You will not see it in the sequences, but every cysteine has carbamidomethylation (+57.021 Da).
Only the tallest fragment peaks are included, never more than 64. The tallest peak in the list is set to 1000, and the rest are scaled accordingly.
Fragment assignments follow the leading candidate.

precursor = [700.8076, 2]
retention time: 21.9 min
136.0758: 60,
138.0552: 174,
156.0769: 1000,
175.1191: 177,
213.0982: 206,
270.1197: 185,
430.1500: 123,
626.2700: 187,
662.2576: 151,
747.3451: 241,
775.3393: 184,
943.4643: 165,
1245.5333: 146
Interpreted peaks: 156.0769 y1, 213.0982 y2, 270.1197 y3, 430.1500 y4, 626.2700 y6, 662.2576 b5, 747.3451 a6, 775.3393 b6, 1245.5333 b11
Assignment: REECSIPVCGGH [confident]
Mods: only the fixed ones; Theoretical neutral mass: 1399.5973 Da; Precursor mass error: +2.4 ppm; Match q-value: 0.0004; Source protein: Prothrombin (F2, F7BFJ1); Protein positions: 179-190; Species: Equus caballus; Observed mass: 1399.601 Da; Order taken from the database: R1-S5, P7-V8

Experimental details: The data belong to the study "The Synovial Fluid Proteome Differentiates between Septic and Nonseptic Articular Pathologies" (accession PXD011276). Origin (species): Equus caballus. Recorded for this sample: material: synovial fluid; health: osteoarthritis; extract: ProteoMiner low-abundance protein enrichment, on-bead tryptic digest. The peptides come from proteins digested with trypsin. Note that the instrument was Q Exactive.